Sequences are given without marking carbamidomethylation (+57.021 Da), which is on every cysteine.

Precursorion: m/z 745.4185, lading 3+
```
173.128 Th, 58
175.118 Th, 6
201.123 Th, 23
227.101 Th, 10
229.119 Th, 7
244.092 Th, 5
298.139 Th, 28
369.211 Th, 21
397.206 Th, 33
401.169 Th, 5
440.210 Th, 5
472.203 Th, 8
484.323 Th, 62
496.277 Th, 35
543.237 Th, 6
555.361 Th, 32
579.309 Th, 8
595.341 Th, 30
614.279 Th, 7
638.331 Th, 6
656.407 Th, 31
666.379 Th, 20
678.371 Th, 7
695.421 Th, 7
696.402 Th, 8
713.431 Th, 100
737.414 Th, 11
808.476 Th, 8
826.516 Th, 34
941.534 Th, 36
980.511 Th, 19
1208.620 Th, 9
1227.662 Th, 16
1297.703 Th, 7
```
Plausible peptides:
- TVPEAVVVAAAGDLDLGTAPVLR: 90%
Modifications: none; Elemental formula: C99H168N26O32; Monoisotopic mass: 2233.2318 Da; Precursor error: +0.8 ppm; Explained intensity: 83%; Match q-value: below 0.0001; Observed mass: 2233.234 Da
Ion assignments:
* 173.128 = a2
* 175.118 = y1
* 201.123 = b2
* 227.101 = int PE
* 229.119 = int DL
* 244.092 = int AGD
* 298.139 = int PEA
* 369.211 = int TAPV
* 397.206 = int VPEA
* 484.323 = y4
* 496.277 = int PEAVV
* 555.361 = y5
* 579.309 = b6-H2O
* 595.341 = int PEAVVV
* 656.407 = y6
* 678.371 = b7-H2O
* 695.421 = y7-H2O
* 696.402 = b7
* 713.431 = y7
* 826.516 = y8
* 941.534 = y9
* 1297.703 = y13

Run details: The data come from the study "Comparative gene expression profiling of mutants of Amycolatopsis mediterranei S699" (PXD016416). Taxonomy: Amycolatopsis mediterranei S699. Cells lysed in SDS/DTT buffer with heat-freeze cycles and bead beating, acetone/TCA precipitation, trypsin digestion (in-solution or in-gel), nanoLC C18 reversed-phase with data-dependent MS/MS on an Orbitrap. Sample details: material: cells. Peptides were generated by digestion with trypsin. Instrument for these spectra: Q Exactive.